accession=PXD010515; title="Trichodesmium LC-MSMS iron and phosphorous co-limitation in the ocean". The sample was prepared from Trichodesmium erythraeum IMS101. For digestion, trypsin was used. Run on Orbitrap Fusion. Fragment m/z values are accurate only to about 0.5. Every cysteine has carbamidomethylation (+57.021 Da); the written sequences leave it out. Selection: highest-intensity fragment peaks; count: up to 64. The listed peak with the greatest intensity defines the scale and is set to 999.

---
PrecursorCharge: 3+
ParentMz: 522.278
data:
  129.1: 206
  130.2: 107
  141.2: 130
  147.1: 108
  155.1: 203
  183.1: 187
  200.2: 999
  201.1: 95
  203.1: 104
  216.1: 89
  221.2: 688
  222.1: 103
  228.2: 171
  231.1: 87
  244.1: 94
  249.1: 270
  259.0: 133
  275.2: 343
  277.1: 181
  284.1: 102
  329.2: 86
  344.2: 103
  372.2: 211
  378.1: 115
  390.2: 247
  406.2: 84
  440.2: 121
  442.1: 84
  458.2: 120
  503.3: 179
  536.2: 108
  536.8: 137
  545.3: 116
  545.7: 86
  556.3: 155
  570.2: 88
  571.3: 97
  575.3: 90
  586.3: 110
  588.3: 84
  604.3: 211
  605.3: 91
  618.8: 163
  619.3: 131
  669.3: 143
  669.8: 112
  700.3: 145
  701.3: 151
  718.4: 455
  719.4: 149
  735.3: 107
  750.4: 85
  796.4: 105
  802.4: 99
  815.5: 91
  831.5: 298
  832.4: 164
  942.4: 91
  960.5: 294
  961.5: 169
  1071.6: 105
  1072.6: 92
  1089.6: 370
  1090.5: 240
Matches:
* NITFEELNTIDKK | 99%
Elemental formula: C69H113N17O24
Calculated monoisotopic mass: 1563.8144 Da
Matched intensity: 49%
Bond coverage: 11 of 12
Source protein: DUF4346 domain-containing protein (Tery_0034, Q11AC0)
Location: 2-14
Species: Trichodesmium erythraeum
Order taken from the database: N1-I2
Peak annotations: a2 = 200.2, y6 = 718.4, y9 = 1089.6, y2 = 275.2, y7 = 831.5, y8 = 960.5, y3 = 390.2, y9 M+1 = 1090.5, y3-H2O = 372.2, y5 = 604.3, y1-H2O = 129.1, y4 = 503.3, b2 = 228.2, y7 M+1 = 832.4, y10^2 = 618.8, y6 M+1 = 719.4, y11^2 = 669.3, b4-H2O = 458.2, y9^2 = 545.3, y1 = 147.1, b3 = 329.2, b10^2 or b5-NH3 = 588.3